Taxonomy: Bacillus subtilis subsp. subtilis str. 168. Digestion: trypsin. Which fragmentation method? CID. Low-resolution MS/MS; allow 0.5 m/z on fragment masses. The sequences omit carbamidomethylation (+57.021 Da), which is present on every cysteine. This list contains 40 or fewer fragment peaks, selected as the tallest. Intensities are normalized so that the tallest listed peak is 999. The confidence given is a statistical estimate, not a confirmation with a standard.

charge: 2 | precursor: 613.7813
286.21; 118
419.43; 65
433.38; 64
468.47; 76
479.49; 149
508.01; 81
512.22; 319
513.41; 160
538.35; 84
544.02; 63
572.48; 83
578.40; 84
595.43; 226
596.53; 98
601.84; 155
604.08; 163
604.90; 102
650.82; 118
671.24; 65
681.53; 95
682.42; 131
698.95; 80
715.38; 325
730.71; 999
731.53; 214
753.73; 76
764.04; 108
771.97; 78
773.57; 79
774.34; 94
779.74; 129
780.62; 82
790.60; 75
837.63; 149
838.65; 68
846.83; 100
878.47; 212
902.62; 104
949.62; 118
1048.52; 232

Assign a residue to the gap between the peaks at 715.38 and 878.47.
Measured gap 163.09 versus residue mass 163.06: a match to tyrosine (Y).

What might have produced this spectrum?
{"VTPSCGLYAVC": "secure"}

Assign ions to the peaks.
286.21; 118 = ?
419.43; 65 = ?
433.38; 64 = ?
468.47; 76 = ?
479.49; 149 = ?
508.01; 81 = ?
512.22; 319 = y4
513.41; 160 = ?
538.35; 84 = ?
544.02; 63 = ?
572.48; 83 = ?
578.40; 84 = ?
595.43; 226 = ?
596.53; 98 = ?
601.84; 155 = ?
604.08; 163 = ?
604.90; 102 = ?
650.82; 118 = ?
671.24; 65 = ?
681.53; 95 = ?
682.42; 131 = y6
698.95; 80 = ?
715.38; 325 = b7
730.71; 999 = ?
731.53; 214 = ?
753.73; 76 = ?
764.04; 108 = ?
771.97; 78 = ?
773.57; 79 = ?
774.34; 94 = ?
779.74; 129 = ?
780.62; 82 = ?
790.60; 75 = ?
837.63; 149 = ?
838.65; 68 = ?
846.83; 100 = ?
878.47; 212 = b8
902.62; 104 = ?
949.62; 118 = ?
1048.52; 232 = b10

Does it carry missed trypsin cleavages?
None.